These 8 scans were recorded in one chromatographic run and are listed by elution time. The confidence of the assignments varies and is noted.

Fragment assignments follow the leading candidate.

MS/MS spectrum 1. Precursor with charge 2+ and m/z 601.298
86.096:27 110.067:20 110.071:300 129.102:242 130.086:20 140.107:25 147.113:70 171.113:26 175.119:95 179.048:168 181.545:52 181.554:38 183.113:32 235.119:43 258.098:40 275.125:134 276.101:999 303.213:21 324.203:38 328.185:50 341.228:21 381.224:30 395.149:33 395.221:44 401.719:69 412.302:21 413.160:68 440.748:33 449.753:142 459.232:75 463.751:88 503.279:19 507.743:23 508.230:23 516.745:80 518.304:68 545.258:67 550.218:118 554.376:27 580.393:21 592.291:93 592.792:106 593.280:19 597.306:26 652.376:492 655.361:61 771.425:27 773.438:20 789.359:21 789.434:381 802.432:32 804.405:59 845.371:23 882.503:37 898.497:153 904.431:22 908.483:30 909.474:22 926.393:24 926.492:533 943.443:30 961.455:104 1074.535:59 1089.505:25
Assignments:
mz,ion
110.071,H immonium
179.048,y1
235.119,int. HP
275.125,int. HH
276.101,y2
324.203,b2-NH3
341.228,b2
395.149,y3-H2O
395.221,b6 2+
412.302,a3
413.160,y3
463.751,b7 2+
550.218,y4
592.291,prec-H2O 2+
592.792,prec-H2O 2+ isotope
652.376,b5
771.425,b6-H2O
789.434,b6
898.497,a7
908.483,b7-H2O
909.474,b7-NH3
926.492,b7
Candidates, best first:
  K[Propionyl]RVPDHHPC[Carbamidomethyl] | moderate

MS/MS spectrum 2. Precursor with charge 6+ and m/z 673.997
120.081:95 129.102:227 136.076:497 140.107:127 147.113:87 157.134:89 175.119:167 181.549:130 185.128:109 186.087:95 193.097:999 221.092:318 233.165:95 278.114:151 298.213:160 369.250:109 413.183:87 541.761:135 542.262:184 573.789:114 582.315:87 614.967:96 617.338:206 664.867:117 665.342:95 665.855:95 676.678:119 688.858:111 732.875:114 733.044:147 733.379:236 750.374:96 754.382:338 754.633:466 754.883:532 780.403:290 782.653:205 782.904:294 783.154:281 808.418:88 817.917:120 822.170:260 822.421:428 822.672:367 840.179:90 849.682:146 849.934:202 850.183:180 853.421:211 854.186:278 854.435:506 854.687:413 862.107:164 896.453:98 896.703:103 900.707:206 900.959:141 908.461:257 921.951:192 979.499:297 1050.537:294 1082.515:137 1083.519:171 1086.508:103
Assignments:
mz,ion
129.102,y1-H2O
136.076,Y immonium
147.113,y1
186.087,int. GAG
193.097,a2
221.092,b2
278.114,b3
614.967,y17 3+
688.858,y13 2+
853.421,y16 2+
921.951,y17 2+
Candidates, best first:
  GYGYGQGAGTLSTDKGESLGIK[Propionyl]HEEAPGHRPTTNPNASK | very weak
  GYGYGQGAGTLSTDK[Propionyl]GESLGIKHEEAPGHRPTTNPNASK | very weak

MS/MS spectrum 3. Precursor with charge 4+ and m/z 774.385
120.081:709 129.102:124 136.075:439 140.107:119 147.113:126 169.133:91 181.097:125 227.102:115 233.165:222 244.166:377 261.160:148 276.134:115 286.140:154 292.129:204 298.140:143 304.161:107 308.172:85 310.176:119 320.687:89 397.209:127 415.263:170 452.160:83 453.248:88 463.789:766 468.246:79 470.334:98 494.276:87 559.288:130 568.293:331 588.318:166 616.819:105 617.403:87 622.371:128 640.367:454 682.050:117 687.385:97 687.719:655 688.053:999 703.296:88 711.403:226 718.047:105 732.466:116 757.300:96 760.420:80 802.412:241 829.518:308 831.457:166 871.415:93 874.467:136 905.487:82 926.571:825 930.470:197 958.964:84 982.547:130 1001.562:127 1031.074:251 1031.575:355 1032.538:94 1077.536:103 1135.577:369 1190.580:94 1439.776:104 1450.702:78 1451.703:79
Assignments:
mz,ion
120.081,F immonium
129.102,y1-H2O
136.075,Y immonium
147.113,y1
244.166,y2
292.129,b2
298.140,int. PAE
320.687,y6 2+
397.209,int. PAEV
452.160,b3
640.367,y6
711.403,y7
874.467,y8
1032.538,y10
Candidates, best first:
  YQC[Carbamidomethyl]VK[Propionyl]LNDGHFMPVLGFGTYAPAEVPK | weak

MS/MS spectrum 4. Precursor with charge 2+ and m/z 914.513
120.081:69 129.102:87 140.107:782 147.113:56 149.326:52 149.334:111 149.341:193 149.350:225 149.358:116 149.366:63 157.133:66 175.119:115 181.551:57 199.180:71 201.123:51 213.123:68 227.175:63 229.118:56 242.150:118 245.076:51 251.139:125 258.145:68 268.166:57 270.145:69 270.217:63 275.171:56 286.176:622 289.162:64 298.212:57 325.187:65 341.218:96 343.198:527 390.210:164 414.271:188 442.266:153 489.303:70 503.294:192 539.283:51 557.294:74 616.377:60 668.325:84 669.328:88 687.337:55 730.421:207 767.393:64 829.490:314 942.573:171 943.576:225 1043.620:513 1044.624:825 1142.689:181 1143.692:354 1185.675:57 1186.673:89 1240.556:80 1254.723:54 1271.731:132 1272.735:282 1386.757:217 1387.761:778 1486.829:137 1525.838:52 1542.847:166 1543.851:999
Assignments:
mz,ion
175.119,y1
268.166,b2-H2O
286.176,b2
289.162,y2
325.187,b3-H2O
341.218,int. K[Propionyl]GV
343.198,b3
390.210,y3
414.271,a4
442.266,b4
503.294,y4
539.283,b5-H2O
557.294,b5
616.377,y5
668.325,b6-H2O
730.421,y6
767.393,b7-H2O
829.490,y7
942.573,y8
1043.620,y9
1142.689,y10
1271.731,y11
1386.757,y12
1542.847,y14
Candidates, best first:
  TK[Propionyl]GVDEVTIVNILTNR | strong
Modified residues: propionylation on K2
Calculated mass: 1827.0102 Da
Intensity explained: 39%
Order not shown by the fragments: T1-K2

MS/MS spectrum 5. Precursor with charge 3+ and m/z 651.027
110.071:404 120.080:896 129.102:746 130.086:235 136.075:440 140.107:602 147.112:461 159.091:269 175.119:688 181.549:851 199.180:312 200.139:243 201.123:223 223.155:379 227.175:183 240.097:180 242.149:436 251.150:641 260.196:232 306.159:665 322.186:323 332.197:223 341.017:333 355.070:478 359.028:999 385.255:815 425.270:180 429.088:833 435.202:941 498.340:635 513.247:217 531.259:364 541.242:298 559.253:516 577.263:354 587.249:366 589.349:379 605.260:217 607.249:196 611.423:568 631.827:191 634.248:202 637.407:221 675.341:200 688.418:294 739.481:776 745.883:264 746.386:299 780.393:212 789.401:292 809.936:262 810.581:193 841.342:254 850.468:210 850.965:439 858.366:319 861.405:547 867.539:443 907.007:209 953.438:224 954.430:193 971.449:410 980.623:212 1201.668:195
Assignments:
mz,ion
175.119,y1
385.255,y3
498.340,y4
611.423,y5
739.481,y6
841.342,b7-NH3
858.366,b7
867.539,y7
953.438,b8-H2O
954.430,b8-NH3
971.449,b8
980.623,y8
Candidates, best first:
  C[Carbamidomethyl]KEEN[Ammonia-loss]TIILQQLLPLR | moderate

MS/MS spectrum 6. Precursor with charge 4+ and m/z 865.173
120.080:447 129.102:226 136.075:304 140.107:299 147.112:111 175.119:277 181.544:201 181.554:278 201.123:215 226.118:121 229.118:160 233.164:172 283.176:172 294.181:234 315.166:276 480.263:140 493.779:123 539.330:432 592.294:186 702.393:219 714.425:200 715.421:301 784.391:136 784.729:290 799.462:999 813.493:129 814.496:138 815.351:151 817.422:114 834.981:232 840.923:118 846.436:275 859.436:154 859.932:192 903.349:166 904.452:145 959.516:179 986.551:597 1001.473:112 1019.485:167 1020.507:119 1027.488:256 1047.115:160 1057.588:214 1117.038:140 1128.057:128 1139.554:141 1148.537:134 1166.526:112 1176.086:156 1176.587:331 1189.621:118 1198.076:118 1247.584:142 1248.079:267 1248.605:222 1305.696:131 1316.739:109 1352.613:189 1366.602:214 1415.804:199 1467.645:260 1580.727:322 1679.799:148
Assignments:
mz,ion
120.080,F immonium
136.075,Y immonium
175.119,y1
233.164,a2
480.263,b9 2+
539.330,y5
702.393,y6
817.422,y7
846.436,b8
904.452,y8
959.516,b9
Candidates, best first:
  FLK[Propionyl]SGDAAIVDMVPGKPM[Oxidation]C[Carbamidomethyl]VESFSDYPPLGR via the M+2 peak | very weak
  FLK[Propionyl]SGDAAIVDM[Oxidation]VPGKPMC[Carbamidomethyl]VESFSDYPPLGR via the M+2 peak | very weak

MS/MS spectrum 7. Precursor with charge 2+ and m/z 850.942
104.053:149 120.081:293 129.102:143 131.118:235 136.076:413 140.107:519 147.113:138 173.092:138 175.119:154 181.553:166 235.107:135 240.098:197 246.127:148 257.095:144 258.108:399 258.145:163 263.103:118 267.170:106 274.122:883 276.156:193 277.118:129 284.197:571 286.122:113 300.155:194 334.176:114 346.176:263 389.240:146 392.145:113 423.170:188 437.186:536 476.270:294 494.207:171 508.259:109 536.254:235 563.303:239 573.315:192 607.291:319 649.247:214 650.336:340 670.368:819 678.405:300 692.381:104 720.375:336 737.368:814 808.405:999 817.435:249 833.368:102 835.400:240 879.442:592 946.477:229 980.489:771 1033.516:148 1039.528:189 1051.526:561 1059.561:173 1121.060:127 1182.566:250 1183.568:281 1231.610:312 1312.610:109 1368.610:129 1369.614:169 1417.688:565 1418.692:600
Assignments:
mz,ion
120.081,F immonium
175.119,y1
267.170,b2-NH3
284.197,b2
573.315,y5
670.368,y6
817.435,y7
946.477,y8
1059.561,y9
1231.610,y11
1417.688,y12
1418.692,y12 isotope
Candidates, best first:
  VK[Propionyl]WGDIEFPPPFGR | strong
Modified residues: propionylation on K2
Calculated mass: 1699.8722 Da
Intensity explained: 23%
Order not shown by the fragments: V1-K2, G4-D5, P10-G13

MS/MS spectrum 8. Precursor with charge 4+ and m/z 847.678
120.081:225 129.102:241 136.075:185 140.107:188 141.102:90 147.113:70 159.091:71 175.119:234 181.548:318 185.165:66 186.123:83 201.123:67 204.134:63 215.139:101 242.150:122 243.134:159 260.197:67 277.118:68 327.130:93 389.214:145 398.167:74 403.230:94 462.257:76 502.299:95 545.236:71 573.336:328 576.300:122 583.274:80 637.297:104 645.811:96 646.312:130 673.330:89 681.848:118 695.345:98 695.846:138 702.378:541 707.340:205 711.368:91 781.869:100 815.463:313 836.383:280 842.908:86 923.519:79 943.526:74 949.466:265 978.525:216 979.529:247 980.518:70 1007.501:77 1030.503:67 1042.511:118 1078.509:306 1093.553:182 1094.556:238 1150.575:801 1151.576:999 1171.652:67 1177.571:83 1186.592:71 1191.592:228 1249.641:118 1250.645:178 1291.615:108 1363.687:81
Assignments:
mz,ion
120.081,F immonium
129.102,y1-H2O
147.113,y1
185.165,a2
260.197,y2
398.167,int. PNGE
462.257,y4
576.300,y5
695.345,b19 3+
707.340,y6
836.383,y7
842.908,b15 2+
949.466,y8
1042.511,b19 2+
1078.509,y9
1191.592,y10
Candidates, best first:
  IVKPNGEK[Carbamidomethyl]PDEFESGISQALLELEMNSDLK | very weak
  IVK[Carbamidomethyl]PNGEKPDEFESGISQALLELEMNSDLK | very weak

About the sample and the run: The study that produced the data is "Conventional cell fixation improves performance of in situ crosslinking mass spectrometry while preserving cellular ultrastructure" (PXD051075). Species listed for the study: Escherichia coli and Homo sapiens. Sample conditions: strain: A549; material: cells; treatment: no fixation; dose: 1 mM labeling reagent; time: 30 min labeling; medium: Ham's F-12K with 10% FBS. Proteolysis was carried out with trypsin. The peptide ions were fragmented by HCD; the mass spectrometer was Orbitrap Eclipse.